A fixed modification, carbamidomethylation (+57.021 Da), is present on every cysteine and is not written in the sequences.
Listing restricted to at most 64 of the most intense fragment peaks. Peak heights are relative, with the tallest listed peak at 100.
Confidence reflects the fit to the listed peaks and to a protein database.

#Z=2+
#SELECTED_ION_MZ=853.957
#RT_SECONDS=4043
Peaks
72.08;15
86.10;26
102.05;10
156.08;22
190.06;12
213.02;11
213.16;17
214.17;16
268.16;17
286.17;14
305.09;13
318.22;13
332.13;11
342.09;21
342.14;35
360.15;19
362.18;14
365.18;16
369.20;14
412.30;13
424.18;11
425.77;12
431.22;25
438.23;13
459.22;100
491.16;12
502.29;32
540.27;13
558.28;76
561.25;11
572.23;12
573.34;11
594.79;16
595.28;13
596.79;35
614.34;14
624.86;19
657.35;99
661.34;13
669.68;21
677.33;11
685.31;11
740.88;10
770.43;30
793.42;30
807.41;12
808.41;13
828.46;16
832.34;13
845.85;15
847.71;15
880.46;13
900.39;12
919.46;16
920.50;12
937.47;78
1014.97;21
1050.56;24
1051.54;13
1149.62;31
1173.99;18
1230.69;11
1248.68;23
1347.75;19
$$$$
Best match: (carb)-STQVVVLGSGYAGAGAVK [highly likely, 90%]
PTMs: carbamylation on the N-terminus
Elemental formula: C74H123N21O25
Cleavages seen: 9 of 17
Organism: Haloferax mediterranei
Precursor neutral mass: 1705.899 Da
Residues the ladder does not order: S1-Q3, G10-Y11, G13-K18
Fragment ions: immonium V 72.08, immonium L/I 86.10, int. VL 213.16, b(3)-H2O 342.14, b(3) 360.15, a(4) 431.22, b(4) 459.22, y(6) 502.29, b(5)-H2O 540.27, b(5) 558.28, y(7) 573.34, y(14)²⁺ 624.86, b(6) 657.35, b(7) 770.43, y(9) 793.42, y(10) 880.46, y(11)-H2O 919.46, y(11) 937.47, y(12) 1050.56, y(13) 1149.62, y(14)-H2O 1230.69, y(14) 1248.68, y(15) 1347.75

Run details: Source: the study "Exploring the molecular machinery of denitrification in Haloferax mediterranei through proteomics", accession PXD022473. The sample was sourced from Haloferax mediterranei ATCC 33500. Recorded for this sample: strain: R-4 (ATCC 33500); material: membrane fraction (detergent micelles); genotype: wild type; treatment: anaerobic with 50 mM nitrate (denitrifying); time: 6 days anaerobic incubation; medium: 20% salt water with 0.5% yeast extract; extract: Triton X-100 solubilised membrane proteins; method: reversed-phase peptide LC, positive ESI QTOF, Auto MS/MS. Protease used: trypsin. Method used for fragmentation: CID.